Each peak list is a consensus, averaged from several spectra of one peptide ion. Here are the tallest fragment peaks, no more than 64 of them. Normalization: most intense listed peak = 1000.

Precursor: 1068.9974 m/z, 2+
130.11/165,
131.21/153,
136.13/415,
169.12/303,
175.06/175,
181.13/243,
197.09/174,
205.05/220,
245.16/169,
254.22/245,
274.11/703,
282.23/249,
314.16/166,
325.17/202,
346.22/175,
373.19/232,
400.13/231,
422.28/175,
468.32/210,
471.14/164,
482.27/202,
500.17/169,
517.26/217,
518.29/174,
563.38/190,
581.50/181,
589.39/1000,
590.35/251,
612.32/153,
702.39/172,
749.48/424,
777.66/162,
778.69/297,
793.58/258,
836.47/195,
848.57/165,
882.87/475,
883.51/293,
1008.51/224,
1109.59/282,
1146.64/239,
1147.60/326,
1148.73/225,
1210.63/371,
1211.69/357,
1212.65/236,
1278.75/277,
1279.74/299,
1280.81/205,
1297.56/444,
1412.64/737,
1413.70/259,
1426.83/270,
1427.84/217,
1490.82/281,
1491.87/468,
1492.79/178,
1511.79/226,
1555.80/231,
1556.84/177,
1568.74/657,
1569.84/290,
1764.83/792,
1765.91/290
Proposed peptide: IC[Carbamidomethyl]VPVGVDSTTC[Carbamidomethyl]VC[Carbamidomethyl]PPGYR
Match probability: 99%
Chemical formula: C90H145N25O29S3
Cleavages seen: 13 of 18
Order taken from the database: I1-C2, P4-V5, P15-Y18
Fragment assignments: y5 589.39, y16 1764.83, y12 1412.64, b2 274.11, y14 1568.74, y16 2+ 882.87, y11 1297.56, y6 749.48, Imm-Y 136.13, y10 1210.63, y10 M+1 1211.69, y14 M+1 1569.84, y16 M+1 1765.91, y9 1109.59, y12 M+1 1413.70, y5 M+1 590.35, b3 373.19, y13 1511.79, y8 1008.51, y1 175.06, y7 848.57

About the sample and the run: Species sampled: Zea mays. The data were collected using HCD fragmentation. Fragment tolerance: 0.5 m/z.